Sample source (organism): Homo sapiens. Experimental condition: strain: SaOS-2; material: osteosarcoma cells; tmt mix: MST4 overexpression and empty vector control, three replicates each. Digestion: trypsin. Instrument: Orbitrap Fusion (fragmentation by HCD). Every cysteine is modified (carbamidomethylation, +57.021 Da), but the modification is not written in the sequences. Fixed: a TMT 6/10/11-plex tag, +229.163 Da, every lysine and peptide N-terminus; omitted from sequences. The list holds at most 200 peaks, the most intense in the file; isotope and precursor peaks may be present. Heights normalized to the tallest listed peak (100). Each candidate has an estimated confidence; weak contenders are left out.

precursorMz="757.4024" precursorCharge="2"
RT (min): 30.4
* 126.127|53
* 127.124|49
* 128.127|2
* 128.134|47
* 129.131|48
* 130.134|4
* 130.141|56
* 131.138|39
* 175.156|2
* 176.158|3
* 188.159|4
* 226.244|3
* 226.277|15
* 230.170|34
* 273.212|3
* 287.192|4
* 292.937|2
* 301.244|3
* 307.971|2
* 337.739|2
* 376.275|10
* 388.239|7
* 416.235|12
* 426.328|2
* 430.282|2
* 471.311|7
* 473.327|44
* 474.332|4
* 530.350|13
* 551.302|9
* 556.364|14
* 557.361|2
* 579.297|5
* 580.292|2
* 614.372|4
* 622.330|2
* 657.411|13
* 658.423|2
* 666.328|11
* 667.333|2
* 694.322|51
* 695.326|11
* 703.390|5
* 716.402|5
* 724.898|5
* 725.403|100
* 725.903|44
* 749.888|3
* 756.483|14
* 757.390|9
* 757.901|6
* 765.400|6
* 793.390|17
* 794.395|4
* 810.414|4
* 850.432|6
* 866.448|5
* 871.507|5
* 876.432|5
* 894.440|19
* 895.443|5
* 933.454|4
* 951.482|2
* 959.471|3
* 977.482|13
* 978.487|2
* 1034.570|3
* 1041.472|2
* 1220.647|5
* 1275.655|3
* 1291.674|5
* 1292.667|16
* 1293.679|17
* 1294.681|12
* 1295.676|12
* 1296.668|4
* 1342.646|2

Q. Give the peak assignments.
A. 126.127 (reporter ion), 127.124 (reporter ion), 128.127 (reporter ion), 128.134 (reporter ion), 129.131 (reporter ion), 130.134 (reporter ion), 130.141 (reporter ion), 131.138 (reporter ion), 230.170 (cleaved tag), 287.192 (b1), 376.275 (y1), 388.239 (a2), 416.235 (b2), 473.327 (y2), 474.332 (y2 13C), 551.302 (a3), 556.364 (y3-CH4SO), 579.297 (b3), 657.411 (y4-CH4SO), 666.328 (a4), 667.333 (a4 13C), 694.322 (b4), 695.326 (b4 13C), 725.403 (precursor-CH4SO^2+), 725.903 (precursor-CH4SO^2+ 13C), 756.483 (y5-CH4SO), 765.400 (a5), 793.390 (b5), 794.395 (b5 13C), 866.448 (a6), 871.507 (y6-CH4SO), 876.432 (b6-H2O), 894.440 (b6), 895.443 (b6 13C), 977.482 (b7-CH4SO), 978.487 (b7-CH4SO 13C), 1034.570 (y7-CH4SO), 1041.472 (b7)

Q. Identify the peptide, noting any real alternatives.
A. GEYDVTM[+15.9949]PK 99%

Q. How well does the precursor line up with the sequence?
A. The theoretical m/z is 757.4023, which gives an error of +0.2 ppm.

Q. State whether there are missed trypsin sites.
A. Count: 0.

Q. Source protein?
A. Neuroblast differentiation-associated protein AHNAK (AHNAK, Q09666), residues 834 to 842.

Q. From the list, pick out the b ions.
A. b1, b2, b3, b4, b5, b6 and b7.